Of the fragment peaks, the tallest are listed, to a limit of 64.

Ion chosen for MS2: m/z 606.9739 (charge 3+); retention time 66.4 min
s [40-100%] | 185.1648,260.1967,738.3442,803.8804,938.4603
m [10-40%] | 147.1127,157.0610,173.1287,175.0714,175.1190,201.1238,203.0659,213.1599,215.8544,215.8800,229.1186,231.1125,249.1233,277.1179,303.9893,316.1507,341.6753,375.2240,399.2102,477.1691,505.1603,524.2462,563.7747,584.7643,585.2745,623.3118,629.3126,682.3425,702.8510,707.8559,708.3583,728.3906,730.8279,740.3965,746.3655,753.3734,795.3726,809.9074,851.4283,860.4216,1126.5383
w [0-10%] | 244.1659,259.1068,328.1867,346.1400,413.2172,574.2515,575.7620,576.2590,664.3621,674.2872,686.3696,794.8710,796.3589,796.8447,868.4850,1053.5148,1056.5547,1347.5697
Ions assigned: y1 (147.1127), y2 (260.1967), y3 (375.2240), y6 (740.3965), y7 (868.4850), y9 (1056.5547), y11^2 (629.3126), y12^2 (702.8510), y13^2 (746.3655), y14^2 (803.8804), y15^2 (860.4216), b2 (213.1599), b3 (328.1867), y14-H2O^2 (794.8710), y14-NH3^2 (795.3726), a2 (185.1648), internal LDS (316.1507)
Proposed peptide: VLDSFSNGMKHLDDLK
Assignment confidence: firm
PTMs: none; Error: +0.9 ppm; Intensity explained: 38%; Bond coverage: 11 of 15; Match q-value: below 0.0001; Source protein: Hemoglobin subunit beta (HBB, P02070); Observed mass: 1817.900 Da; Order taken from the database: S6-N7, G8-M9, H11-D13
Further peaks fit a co-eluting peptide: EFSIDVGYER, 2+, precursor 607.79. Ions: y1 (175.1190), b2 (277.1179), y4 (524.2462), y5 (623.3118), y6 (738.3442), y7 (851.4283), y8 (938.4603)

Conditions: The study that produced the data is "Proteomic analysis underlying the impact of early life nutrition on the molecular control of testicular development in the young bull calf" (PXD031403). Source organism: Bos taurus. The sample: material: testes parenchyma. The protease here was trypsin. Setup: Q Exactive, HCD.